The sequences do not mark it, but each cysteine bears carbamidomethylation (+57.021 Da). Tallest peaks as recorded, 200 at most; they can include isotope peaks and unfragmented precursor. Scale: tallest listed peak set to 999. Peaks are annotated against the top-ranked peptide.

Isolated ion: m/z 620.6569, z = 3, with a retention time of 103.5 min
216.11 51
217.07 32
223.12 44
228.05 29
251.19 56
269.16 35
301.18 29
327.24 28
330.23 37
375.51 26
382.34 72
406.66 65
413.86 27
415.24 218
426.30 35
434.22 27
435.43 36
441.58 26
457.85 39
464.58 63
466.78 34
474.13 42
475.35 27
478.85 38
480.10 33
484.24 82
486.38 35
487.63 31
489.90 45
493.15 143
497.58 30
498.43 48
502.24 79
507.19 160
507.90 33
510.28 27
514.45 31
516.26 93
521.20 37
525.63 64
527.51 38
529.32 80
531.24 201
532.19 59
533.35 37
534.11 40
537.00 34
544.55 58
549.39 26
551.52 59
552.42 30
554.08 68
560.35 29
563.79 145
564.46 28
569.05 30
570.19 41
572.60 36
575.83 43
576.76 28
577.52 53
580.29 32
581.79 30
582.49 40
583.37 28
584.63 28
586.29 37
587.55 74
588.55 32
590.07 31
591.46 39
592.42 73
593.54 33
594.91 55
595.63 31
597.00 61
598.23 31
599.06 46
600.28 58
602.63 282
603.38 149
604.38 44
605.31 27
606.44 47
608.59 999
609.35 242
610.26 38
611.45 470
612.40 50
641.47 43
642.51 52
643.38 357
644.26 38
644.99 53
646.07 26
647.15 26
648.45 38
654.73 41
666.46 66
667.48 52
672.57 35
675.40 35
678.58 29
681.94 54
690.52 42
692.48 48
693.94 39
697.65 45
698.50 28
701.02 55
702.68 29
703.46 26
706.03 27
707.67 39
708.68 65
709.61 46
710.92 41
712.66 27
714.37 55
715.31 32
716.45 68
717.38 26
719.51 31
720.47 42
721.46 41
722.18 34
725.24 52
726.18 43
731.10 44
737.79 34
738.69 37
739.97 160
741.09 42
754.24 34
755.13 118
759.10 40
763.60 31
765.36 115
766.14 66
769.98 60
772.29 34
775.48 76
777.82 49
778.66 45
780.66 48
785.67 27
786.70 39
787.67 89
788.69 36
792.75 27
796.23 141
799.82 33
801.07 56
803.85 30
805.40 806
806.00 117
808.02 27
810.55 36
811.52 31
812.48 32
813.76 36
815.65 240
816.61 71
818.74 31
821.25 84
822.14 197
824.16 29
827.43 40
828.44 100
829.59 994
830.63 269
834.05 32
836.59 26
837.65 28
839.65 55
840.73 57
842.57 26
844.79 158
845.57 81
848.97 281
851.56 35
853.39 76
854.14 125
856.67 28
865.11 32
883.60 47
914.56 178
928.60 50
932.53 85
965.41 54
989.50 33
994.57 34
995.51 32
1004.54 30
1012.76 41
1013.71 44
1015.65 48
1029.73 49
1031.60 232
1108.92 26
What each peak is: y3+ = 382.34; y4+ = 529.32; y5+ = 643.38; y6+ = 829.59; y7+ = 928.60; y8+ = 1015.65; y12++ = 755.13; y13++ = 805.40; y14++ = 848.97; b6+ = 716.45; b8+ = 932.53; b9+ = 1031.60; b9++ = 516.26; b12++ = 739.97; b8-H2O+ = 914.56; b13-H2O++ = 787.67; y5+ M+1 = 644.26; b6+ M+1 = 717.38; y6+ M+1 = 830.63
Putative IDs:
  YSTEK[Label:13C(6)15N(2)]VESVWNFINK[Label:13C(6)15N(2)] | 0.99
PTMs: a heavy SILAC label on K5 and a heavy SILAC label on K15; Molecular formula: C73[13C]12H126N16[15N]4O26; Theoretical neutral mass: 1858.9436 Da; Source protein: Valine--tRNA ligase (valS, A6QHJ8); Location: 559-573; Organism: Staphylococcus aureus

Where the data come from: Sample species: Staphylococcus aureus subsp. aureus str. Newman. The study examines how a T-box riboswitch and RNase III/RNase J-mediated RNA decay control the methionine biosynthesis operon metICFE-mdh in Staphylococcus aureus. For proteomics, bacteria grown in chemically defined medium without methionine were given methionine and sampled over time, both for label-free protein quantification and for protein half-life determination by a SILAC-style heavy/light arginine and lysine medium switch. Digestion: trypsin. MS2 fragmentation method: CID. MS2 resolution: low (0.5 m/z tolerance).